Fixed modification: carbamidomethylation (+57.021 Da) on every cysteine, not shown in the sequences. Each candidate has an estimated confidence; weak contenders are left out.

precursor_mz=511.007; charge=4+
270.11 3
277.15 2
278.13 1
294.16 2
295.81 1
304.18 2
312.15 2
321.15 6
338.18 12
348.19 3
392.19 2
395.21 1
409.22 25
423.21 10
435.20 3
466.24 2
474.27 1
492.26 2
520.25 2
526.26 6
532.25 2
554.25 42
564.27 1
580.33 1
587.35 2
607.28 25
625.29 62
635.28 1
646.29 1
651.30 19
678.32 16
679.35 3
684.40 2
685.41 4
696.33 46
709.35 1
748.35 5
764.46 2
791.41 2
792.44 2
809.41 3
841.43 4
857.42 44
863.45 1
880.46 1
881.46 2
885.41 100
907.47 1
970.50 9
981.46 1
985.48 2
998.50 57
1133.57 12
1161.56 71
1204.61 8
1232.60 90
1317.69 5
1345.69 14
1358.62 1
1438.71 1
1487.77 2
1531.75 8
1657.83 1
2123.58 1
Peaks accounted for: 294.16 is b2; 295.81 is b7^3+; 321.15 is y2-NH3; 338.18 is y2; 392.19 is y3-NH3; 395.21 is a3; 409.22 is y3; 423.21 is b3; 492.26 is y4-H2O; 526.26 is a4; 554.25 is b4; 607.28 is y5-H2O; 625.29 is y5; 651.30 is b5; 678.32 is y6-H2O; 679.35 is PPHIYA internal; 696.33 is y6; 748.35 is b6; 791.41 is y7-H2O; 809.41 is y7; 857.42 is a7; 880.46 is y8; 885.41 is b7; 970.50 is a8; 981.46 is b8-NH3; 998.50 is b8; 1133.57 is a9; 1161.56 is b9; 1204.61 is a10; 1232.60 is b10; 1317.69 is a11; 1345.69 is b11; 1487.77 is y13; 1531.75 is b13
Proposed peptide: RHEMPPHIYAIADTAYR
Probability correct: 99%
Mods: none
Elemental formula: C91H137N27O25S
Matched intensity: 93%
Bonds covered: 14 of 16
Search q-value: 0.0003
Taxon: Homo sapiens
Residues whose order the peaks leave open: R1-H2, Y16-R17

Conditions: Sample: Homo sapiens. Protease used: trypsin. The peptides were measured on timsTOF Pro. Multiply charged fragments may be listed at their singly charged m/z, since the data were charge-deconvoluted.